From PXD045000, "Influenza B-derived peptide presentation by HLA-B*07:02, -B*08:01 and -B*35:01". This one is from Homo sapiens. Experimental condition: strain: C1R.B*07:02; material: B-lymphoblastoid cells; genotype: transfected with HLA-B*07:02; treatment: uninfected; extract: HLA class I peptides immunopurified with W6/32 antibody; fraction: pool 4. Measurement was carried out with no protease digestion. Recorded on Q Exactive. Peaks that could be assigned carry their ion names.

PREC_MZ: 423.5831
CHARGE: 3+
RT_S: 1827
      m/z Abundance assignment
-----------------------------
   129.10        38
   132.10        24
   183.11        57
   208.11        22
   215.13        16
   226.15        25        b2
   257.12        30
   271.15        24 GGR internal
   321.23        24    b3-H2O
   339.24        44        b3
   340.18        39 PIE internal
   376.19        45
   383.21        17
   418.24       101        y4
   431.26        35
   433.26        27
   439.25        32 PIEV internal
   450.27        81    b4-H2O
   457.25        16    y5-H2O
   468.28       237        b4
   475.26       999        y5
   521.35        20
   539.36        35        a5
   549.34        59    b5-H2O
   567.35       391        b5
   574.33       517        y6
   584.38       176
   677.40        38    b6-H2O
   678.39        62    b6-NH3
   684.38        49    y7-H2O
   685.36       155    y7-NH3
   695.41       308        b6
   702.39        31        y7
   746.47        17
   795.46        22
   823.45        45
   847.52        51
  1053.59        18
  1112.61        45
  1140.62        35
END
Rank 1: KPIEVQVGGRSV (high)
Monoisotopic mass: 1267.7248 Da
Precursor mass error: +2.1 ppm
Intensity explained: 81%
Backbone bonds with an ion: 7 of 11
From protein: Probable ATP-dependent RNA helicase DDX46 (DDX46, Q7L014)
Protein's organism: Homo sapiens